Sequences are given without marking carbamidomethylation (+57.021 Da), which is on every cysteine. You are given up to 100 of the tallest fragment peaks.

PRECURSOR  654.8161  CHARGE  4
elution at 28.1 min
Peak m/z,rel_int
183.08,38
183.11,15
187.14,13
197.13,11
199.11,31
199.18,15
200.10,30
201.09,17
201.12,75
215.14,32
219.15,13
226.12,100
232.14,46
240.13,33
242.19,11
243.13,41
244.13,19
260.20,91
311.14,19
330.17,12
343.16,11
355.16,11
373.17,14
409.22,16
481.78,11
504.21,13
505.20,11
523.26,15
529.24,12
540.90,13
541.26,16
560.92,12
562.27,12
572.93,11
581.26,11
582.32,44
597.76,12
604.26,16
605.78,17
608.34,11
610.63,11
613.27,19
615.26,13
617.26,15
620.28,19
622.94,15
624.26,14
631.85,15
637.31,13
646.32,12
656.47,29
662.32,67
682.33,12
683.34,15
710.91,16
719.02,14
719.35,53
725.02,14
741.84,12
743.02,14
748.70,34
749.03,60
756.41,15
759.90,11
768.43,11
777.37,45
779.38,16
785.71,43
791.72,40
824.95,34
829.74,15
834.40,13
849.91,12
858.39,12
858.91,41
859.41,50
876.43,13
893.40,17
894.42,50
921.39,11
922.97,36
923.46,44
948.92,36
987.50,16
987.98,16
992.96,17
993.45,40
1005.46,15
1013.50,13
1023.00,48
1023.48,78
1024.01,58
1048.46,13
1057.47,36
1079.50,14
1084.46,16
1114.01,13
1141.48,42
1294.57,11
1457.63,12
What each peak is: y2 = 260.20, y8²⁺ = 541.26, y9²⁺ = 605.78, y12²⁺ = 777.37, y13²⁺ = 858.91, y14²⁺ = 922.97, y16²⁺ = 1023.00, y16³⁺ = 682.33, y17³⁺ = 725.02, y18³⁺ = 748.70, y19³⁺ = 791.72, b2 = 244.13, b3 = 373.17, y2-H2O = 242.19, y13-H2O²⁺ = 849.91, b2-H2O = 226.12, b3-H2O = 355.16, y18³⁺ M+1 = 749.03, y13²⁺ M+1 = 859.41
Match: [+43.0058]-SLEAQAEKYSQKEDRYEEEIK (prob. 99%)
Modified residues: carbamylation on the N-terminus
Chemical formula: C111H174N30O43
Precursor error: +0.1 ppm
Observed mass: 2615.235 Da
Order not fixed by the main ion series: S1-L2, A6-E7, S10-K12, D14-E19, I20-K21

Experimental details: The biological source of the sample is Homo sapiens. Conditions of this sample: material: lung tissue; clinical group: lung squamous cell carcinoma tumor; method: label-free LC-MS/MS, Q Exactive, basic reversed-phase fractionation; fraction: bRPLC fraction 12. Protein digestion was performed with trypsin. Fragment ions were generated by HCD.